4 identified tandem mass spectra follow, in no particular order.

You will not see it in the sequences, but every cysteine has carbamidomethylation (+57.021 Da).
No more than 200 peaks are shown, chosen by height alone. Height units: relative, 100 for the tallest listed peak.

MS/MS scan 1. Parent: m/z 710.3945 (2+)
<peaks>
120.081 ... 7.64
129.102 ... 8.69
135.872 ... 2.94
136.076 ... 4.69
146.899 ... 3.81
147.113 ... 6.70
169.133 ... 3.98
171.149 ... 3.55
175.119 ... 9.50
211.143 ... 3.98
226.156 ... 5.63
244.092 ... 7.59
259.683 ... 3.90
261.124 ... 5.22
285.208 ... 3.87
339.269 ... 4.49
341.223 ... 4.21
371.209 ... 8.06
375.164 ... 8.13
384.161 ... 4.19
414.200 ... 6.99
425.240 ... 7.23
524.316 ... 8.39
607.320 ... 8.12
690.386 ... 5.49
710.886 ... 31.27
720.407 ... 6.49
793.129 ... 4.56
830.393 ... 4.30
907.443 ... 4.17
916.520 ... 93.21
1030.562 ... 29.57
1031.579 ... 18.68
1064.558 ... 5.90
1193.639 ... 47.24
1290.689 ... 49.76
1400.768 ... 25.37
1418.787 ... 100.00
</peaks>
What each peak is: immonium F = 120.081 | immonium Y = 136.076 | y1 = 175.119 | b2 = 226.156 | int. PY = 261.124 | b3-H2O = 371.209 | int. PYN = 375.164 | y5 = 607.320 | y6 = 720.407 | y8 = 916.520 | y9 = 1030.562 | y10 = 1193.639 | y11 = 1290.689 | prec = 1418.787
Ranking:
1. KPYNPVLGEVFR with an M+1 precursor, 0.99
Calculated monoisotopic mass: 1417.7718 Da; Matched intensity: 68%; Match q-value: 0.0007; Organism: Trichoplusia ni

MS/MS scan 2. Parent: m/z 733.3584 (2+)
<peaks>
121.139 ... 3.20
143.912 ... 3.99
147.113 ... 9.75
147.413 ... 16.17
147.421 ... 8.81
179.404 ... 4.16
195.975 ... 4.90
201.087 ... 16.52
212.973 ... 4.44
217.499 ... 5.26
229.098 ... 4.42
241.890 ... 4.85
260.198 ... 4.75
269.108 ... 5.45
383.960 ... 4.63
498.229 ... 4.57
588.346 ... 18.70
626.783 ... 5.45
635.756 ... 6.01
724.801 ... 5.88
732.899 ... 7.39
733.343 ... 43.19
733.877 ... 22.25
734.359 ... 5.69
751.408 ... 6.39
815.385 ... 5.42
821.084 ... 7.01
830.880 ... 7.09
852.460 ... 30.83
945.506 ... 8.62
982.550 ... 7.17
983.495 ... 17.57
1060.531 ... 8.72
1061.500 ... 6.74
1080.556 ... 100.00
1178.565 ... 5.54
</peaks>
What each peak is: b2 = 201.087 | y6 = 588.346 | y7 = 751.408 | y8 = 852.460 | y9 = 983.495 | y10 = 1080.556
Ranking:
1. AEANPMTYGVSGLR, 0.90
Calculated monoisotopic mass: 1464.7031 Da; Matched intensity: 44%; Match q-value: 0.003; Organism: Trichoplusia ni; Cleavage: one end was not made by the enzyme

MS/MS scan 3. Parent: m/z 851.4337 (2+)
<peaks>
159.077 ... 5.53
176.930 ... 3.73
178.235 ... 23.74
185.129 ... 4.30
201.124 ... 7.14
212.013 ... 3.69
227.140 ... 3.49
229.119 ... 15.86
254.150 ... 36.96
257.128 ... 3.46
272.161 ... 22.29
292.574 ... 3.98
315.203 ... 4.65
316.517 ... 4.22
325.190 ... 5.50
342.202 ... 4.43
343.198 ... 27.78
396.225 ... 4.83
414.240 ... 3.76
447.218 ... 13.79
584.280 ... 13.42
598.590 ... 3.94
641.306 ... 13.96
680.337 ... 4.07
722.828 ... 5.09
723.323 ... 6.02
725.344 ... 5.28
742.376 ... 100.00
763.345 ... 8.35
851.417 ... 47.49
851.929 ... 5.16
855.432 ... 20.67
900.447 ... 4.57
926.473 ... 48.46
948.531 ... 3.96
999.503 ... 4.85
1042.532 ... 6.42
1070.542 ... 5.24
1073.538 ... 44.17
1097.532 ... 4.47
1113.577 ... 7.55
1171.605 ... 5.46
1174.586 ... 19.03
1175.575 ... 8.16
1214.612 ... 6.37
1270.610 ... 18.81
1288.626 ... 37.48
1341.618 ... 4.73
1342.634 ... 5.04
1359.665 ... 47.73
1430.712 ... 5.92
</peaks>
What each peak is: b2 = 159.077 | int. LA = 185.129 | int. SL = 201.124 | b3-H2O = 254.150 | b3 = 272.161 | a4 = 315.203 | b4-H2O = 325.190 | b4 = 343.198 | b5-H2O = 396.225 | b5 = 414.240 | y4 = 447.218 | y5 = 584.280 | y6 = 641.306 | y13++ = 680.337 | y8 = 855.432 | y9 = 926.473 | y10 = 1073.538 | y11 = 1174.586 | y12-H2O = 1270.610 | y12 = 1288.626 | y13-NH3 = 1342.634 | y13 = 1359.665 | y14 = 1430.712
Ranking:
1. ASLAANTFAITGHGENK, 0.99
Calculated monoisotopic mass: 1700.8482 Da; Matched intensity: 57%; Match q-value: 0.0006; Cleavage: one end was not made by the enzyme

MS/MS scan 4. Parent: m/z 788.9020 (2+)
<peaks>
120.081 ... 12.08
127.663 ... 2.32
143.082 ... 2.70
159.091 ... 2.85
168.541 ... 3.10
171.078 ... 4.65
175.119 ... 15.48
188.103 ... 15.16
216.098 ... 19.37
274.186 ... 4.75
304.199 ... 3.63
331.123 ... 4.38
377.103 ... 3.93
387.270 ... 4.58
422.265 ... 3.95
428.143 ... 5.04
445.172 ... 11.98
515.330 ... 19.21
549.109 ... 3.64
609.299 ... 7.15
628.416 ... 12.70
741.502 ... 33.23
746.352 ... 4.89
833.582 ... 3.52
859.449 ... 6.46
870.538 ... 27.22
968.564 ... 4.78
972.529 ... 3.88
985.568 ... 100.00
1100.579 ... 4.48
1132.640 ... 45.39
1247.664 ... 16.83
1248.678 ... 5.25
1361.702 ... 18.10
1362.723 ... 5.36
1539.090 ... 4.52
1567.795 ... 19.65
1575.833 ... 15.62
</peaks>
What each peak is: immonium F = 120.081 | y1 = 175.119 | a2 = 188.103 | b2 = 216.098 | y2 = 274.186 | int. TND = 331.123 | y3 = 387.270 | b4-NH3 = 428.143 | b4 = 445.172 | y4 = 515.330 | y5 = 628.416 | y6 = 741.502 | y7 = 870.538 | y8 = 985.568 | y9 = 1132.640 | y10 = 1247.664 | y11 = 1361.702
Ranking:
1. NTNDFN(+0.98)ELIQIVR, 0.99
Calculated monoisotopic mass: 1575.7893 Da; Matched intensity: 76%; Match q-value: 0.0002; Organism: Trichoplusia ni

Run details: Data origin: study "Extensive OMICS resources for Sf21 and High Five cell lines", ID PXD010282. Species in the dataset: Spodoptera frugiperda and Trichoplusia ni. Digestion enzyme: trypsin. Multiply charged fragments may be listed at their singly charged m/z, since the data were charge-deconvoluted.